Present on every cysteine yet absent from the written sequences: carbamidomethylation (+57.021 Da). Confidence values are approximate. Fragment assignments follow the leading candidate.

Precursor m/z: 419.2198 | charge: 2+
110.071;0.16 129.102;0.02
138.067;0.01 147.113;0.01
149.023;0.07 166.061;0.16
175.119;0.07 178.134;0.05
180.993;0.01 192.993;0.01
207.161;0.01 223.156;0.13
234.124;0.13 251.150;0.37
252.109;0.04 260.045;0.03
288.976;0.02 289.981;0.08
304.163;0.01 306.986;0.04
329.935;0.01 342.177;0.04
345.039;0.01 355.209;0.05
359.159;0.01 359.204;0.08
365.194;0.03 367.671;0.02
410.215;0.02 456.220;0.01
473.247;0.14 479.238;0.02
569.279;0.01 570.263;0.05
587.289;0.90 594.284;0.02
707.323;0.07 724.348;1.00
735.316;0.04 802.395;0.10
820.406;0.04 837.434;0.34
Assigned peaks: 724.35 y6, 587.29 y5, 251.15 b2, 837.43 prec, 110.07 imm(H), 473.25 y4, 223.16 a2, 359.20 y3, 707.32 y6-NH3, 175.12 y1, 570.26 y5-NH3, 252.11 int(HN), 342.18 y3-NH3, 365.19 b3, 410.22 prec-H2O^2, 479.24 b4, 456.22 y4-NH3, 569.28 y5-H2O
Match: LHNNPSR (high)
Mass error: -0.3 ppm | Explained intensity: 78% | Bond coverage: 5 of 6 | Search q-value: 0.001 | Measured neutral mass: 836.425 Da | Stretches of unproven order: P5-S6

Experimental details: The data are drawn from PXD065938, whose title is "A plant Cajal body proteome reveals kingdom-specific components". Species: Nicotiana benthamiana. Experimental condition: material: leaf nuclear fractions and isolated Cajal bodies; extract: fluorescence-activated sorted nuclei and particles, crosslink reversed; method: label-free, Orbitrap Exploris 480, top20 HCD; pooled peak list. Proteins were subjected to digestion with trypsin. The software merged each recognised isotope cluster into one peak at charge 1.